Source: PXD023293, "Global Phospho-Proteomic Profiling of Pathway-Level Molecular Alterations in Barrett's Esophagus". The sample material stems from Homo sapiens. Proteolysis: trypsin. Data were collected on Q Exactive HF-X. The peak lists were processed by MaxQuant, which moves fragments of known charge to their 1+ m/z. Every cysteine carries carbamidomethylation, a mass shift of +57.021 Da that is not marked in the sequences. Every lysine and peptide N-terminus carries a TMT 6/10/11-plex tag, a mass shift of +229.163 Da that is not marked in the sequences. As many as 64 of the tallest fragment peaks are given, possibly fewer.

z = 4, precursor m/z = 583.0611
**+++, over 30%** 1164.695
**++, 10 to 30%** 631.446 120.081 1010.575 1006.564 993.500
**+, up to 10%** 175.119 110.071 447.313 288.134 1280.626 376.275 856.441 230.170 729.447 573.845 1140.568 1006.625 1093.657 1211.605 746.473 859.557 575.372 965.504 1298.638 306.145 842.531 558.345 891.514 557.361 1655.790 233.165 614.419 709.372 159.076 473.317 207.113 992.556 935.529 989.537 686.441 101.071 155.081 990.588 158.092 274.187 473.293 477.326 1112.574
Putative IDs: {"QYTSFHFASLEDVQAK": 0.99}
Modifications: only the fixed ones
Molecular formula: C101[13C]8H163N23[15N]2O31
Precursor error: -0.1 ppm
Explained intensity: 33%
Cleavages seen: 10 of 15
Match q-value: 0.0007
Source protein: Serpin B3 (SERPINB3, P29508)
Position in protein: 215-230
Species: Homo sapiens
Measured neutral mass: 2328.215 Da
Peak identities: 120.081 imm F; 993.500 b6; 110.071 imm H; 447.313 y2; 288.134 int(FAS-H2O); 1280.626 b9-H2O; 376.275 y1; 856.441 b5; 230.170 intact tag; 1140.568 b7; 1211.605 b8; 575.372 y3; 965.504 a6; 1298.638 b9; 306.145 int(FAS); 558.345 y3-NH3; 557.361 y3-H2O; 1655.790 b12; 709.372 b4; 101.071 imm Q; 1112.574 a7